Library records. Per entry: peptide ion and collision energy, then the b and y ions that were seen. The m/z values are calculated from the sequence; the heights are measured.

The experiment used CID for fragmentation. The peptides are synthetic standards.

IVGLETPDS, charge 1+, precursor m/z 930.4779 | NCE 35
318.13 18 y3
383.27 12 b4
419.18 29 y4
512.31 15 b5
548.22 8 y5
613.36 100 b6
661.30 5 y6
710.41 6 b7
718.33 28 y7
817.39 3 y8
825.44 49 b8

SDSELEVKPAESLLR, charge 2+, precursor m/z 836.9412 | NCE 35
401.29 6 y3
419.14 2 b4
457.28 2 y8 2+
488.32 9 y4
532.22 4 b5
571.33 2 y10 2+
593.29 1 b11 2+
617.36 3 y5
627.87 16 y11 2+
661.27 13 b6
688.40 2 y6
692.40 4 y12 2+
735.91 50 y13 2+
749.89 1 b14 2+
760.34 11 b7
785.45 100 y7
793.43 5 y14 2+
888.43 2 b8
913.55 49 y8
985.48 2 b9
1012.61 30 y9
1141.66 17 y10
1185.56 3 b11
1254.74 4 y11
1385.68 1 b13
1498.76 2 b14

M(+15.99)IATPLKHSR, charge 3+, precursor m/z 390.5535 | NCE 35
200.11 2 y3 2+
261.13 2 b2
369.22 100 y6 2+
399.21 3 y3
419.75 4 y7 2+
455.27 19 y8 2+
511.81 5 y9 2+

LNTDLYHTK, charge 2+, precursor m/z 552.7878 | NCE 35
228.13 27 b2
248.16 9 y2
329.18 9 b3
385.22 18 y3
429.21 9 b7 2+
439.22 27 y7 2+
444.21 23 b4
479.74 9 b8 2+
496.25 45 y8 2+
548.28 9 y4
557.29 5 b5
661.37 32 y5
776.39 50 y6
857.42 32 b7
877.44 100 y7
958.46 18 b8
991.48 5 y8

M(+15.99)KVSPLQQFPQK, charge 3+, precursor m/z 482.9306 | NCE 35
147.11 4 y1
260.15 1 y4 2+
276.14 3 b2
280.15 14 b5 2+
324.18 8 y5 2+
336.69 65 b6 2+
372.22 26 y3
375.21 2 b3
388.21 34 y6 2+
400.72 100 b7 2+
462.24 13 b4
464.75 62 b8 2+
493.28 5 y8 2+
519.29 40 y4
536.79 2 y9 2+
538.28 29 b9 2+
559.29 4 b5
586.81 6 b10 2+
647.35 75 y5
650.84 46 b11 2+
672.37 31 b6
775.41 52 y6
800.43 7 b7

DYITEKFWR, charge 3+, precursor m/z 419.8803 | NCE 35
175.12 3 y1
279.10 21 b2
318.68 3 y4 2+
361.20 3 y2
375.69 3 b6 2+
383.21 3 y5 2+
392.18 8 b3
433.73 43 y6 2+
490.27 100 y7 2+
493.23 2 b4
508.27 4 y3
542.26 2 b8 2+
571.80 4 y8 2+

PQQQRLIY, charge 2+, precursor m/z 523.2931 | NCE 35
182.08 4 y1
226.12 12 b2
295.17 4 y2
319.67 13 b5 2+
354.18 6 b3
376.21 68 b6 2+
410.74 4 y6 2+
432.76 100 b7 2+
474.77 1 y7 2+
482.24 2 b4
564.35 4 y4
638.34 5 b5
692.41 7 y5
751.42 15 b6
820.47 24 y6
864.51 7 b7
948.53 3 y7

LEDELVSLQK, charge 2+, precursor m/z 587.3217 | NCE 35
243.13 29 b2
275.17 5 y2
358.16 16 b3
388.26 8 y3
475.29 100 y4
487.20 14 b4
530.78 4 y9 2+
574.36 53 y5
600.29 11 b5
687.44 24 y6
699.36 45 b6
786.39 4 b7
816.48 11 y7
899.47 4 b8
931.51 82 y8
1027.53 12 b9
1060.55 4 y9

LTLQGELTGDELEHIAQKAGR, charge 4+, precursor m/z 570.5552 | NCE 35
187.12 3 y5 3+
215.14 5 b2
440.76 1 y8 2+
456.28 3 b4
475.25 5 y13 3+
505.28 3 y9 2+
508.93 6 y14 3+
513.30 2 b5
546.63 5 y15 3+
559.33 1 y5
561.82 12 y10 2+
608.65 40 y17 3+
626.34 3 y11 2+
642.35 1 b6
651.33 26 y18 3+
683.86 6 y12 2+
689.03 100 y19 3+
712.37 14 y13 2+
722.71 18 y20 3+
762.89 11 y14 2+
768.88 1 b14 2+
819.43 6 y15 2+
883.96 1 y16 2+
912.47 19 y17 2+
913.50 6 b9
976.50 2 y18 2+